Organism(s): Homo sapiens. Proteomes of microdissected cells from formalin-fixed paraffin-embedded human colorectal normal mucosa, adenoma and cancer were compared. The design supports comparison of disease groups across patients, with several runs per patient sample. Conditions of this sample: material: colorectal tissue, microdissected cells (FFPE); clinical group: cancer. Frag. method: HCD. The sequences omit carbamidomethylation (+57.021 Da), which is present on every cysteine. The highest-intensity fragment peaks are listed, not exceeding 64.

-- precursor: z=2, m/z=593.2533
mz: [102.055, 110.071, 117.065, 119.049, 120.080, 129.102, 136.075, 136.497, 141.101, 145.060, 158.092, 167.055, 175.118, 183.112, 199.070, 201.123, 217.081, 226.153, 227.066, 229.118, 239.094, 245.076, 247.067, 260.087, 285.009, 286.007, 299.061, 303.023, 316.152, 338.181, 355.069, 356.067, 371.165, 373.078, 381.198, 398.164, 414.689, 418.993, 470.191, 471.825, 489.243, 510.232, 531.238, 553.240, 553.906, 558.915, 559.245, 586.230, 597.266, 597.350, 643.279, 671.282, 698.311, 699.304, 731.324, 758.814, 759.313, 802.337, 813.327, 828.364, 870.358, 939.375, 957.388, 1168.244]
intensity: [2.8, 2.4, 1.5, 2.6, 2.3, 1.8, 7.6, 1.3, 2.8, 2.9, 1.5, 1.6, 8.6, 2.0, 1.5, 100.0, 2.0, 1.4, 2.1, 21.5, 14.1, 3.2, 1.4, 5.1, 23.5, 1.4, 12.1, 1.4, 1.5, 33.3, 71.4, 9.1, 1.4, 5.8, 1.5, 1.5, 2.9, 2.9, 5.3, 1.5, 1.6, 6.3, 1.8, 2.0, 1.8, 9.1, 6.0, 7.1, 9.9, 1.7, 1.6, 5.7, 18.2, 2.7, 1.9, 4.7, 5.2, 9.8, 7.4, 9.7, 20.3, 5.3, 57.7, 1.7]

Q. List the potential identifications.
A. DISGDTSGDYR
Certainty: almost certain
Other possibilities: none in contention

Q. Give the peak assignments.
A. 201.123 (a2); 957.388 (y9); 338.181 (y2); 229.118 (b2); 870.358 (y8); 698.311 (y6); 597.266 (y5); 175.118 (y1); 136.075 (imm(Y)); 813.327 (y7); 510.232 (y4); 939.375 (y9-H2O); 470.191 (b5-H2O); 260.087 (internal-SGD); 145.060 (internal-SG); 217.081 (internal-DT); 199.070 (internal-DT-H2O); 398.164 (y7-H2O++); 117.065 (internal-SG-CO); 316.152 (b3); 158.092 (y1-NH3)

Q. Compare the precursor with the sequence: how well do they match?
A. Against the calculated m/z of 593.2546, the error is -2.1 ppm.